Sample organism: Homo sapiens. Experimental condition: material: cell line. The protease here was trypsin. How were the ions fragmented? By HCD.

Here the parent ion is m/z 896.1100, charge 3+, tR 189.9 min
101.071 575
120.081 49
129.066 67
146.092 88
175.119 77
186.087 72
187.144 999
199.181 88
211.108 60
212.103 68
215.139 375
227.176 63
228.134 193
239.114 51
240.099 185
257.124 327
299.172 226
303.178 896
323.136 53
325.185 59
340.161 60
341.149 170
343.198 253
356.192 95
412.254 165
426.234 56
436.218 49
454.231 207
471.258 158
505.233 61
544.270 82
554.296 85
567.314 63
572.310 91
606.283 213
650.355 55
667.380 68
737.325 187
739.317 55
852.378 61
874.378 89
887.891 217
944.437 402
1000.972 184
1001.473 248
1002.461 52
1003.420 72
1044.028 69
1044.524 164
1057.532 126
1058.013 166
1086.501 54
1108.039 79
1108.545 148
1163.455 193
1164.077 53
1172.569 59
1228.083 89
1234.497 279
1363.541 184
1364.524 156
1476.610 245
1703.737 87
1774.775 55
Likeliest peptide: TIQQTLILANILEAC[+57.0215]EHMTSDQR as its M+1 isotope (very likely)
Source protein: Exosome complex component RRP40 (EXOSC3, Q9NQT5); Position in protein: 243-265; Taxon: Homo sapiens; Measured neutral mass: 2685.308 Da (M+1 peak); Order taken from the database: T1-I2, N10-I11, S20-D21
Annotation:
101.07	Q immonium
175.12	y1
186.09	internal-AN
187.14	a2
199.18	internal-LI-CO
215.14	b2
227.18	internal-LI
228.13	internal-NI
257.12	internal-QQ
299.17	internal-LAN
303.18	y2
325.19	b3-H2O
343.20	b3
412.25	internal-ILAN
454.23	b4-NH3
471.26	b4
505.23	y4
554.30	b5-H2O
572.31	b5
606.28	y5
667.38	b6-H2O
737.33	y6
852.38	y14(2+)
874.38	y7
887.89	y15(2+)
944.44	y16(2+)
1000.97	y17(2+)
1001.47	y17(2+)+i
1003.42	y8
1057.53	y18(2+)
1108.04	y19(2+)
1108.55	y19(2+)+i
1163.46	y9
1234.50	y10
1363.54	y11
1476.61	y12
1703.74	y14
1774.78	y15